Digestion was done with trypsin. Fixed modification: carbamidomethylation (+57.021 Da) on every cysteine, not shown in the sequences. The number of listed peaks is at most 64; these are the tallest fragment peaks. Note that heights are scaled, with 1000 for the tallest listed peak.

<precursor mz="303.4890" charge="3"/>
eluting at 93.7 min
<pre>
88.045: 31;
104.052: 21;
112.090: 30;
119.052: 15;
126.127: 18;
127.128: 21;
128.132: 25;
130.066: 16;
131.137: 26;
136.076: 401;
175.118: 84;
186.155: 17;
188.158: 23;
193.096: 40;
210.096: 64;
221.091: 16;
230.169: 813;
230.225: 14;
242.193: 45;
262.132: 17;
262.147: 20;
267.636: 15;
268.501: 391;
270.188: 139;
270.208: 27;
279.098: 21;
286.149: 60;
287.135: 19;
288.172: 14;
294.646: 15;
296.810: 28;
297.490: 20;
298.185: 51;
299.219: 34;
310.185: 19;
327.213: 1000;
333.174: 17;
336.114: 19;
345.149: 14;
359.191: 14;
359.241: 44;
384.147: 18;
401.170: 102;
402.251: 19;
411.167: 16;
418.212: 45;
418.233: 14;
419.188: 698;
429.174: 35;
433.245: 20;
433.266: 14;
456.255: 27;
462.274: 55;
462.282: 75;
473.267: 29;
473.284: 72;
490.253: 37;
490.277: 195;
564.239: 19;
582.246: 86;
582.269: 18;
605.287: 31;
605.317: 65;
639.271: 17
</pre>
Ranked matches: {"RLGYDER": "85%"}
Formula: C38H61N13O13 | Precursor error: -6.6 ppm | Backbone bonds with an ion: 4 of 6 | Neutral mass: 907.445 Da
Fragment annotation: 327.213 = b3+ | 419.188 = y3+ | 136.076 = imm Y | 490.277 = b4+ | 270.188 = b2+ | 401.170 = y3-H2O+ | 582.246 = y4+ | 175.118 = y1+ | 462.282 = a4+ | 210.096 = y3++ | 286.149 = y2-H2O+ | 242.193 = a2+ | 193.096 = int. GY-CO | 299.219 = a3+ | 279.098 = int. YD | 297.490 = precursor-H2O+++ | 564.239 = y4-H2O+ | 287.135 = y2-NH3+ | 310.185 = b3-NH3+ | 639.271 = y5+ | 221.091 = int. GY | 294.646 = b5-NH3++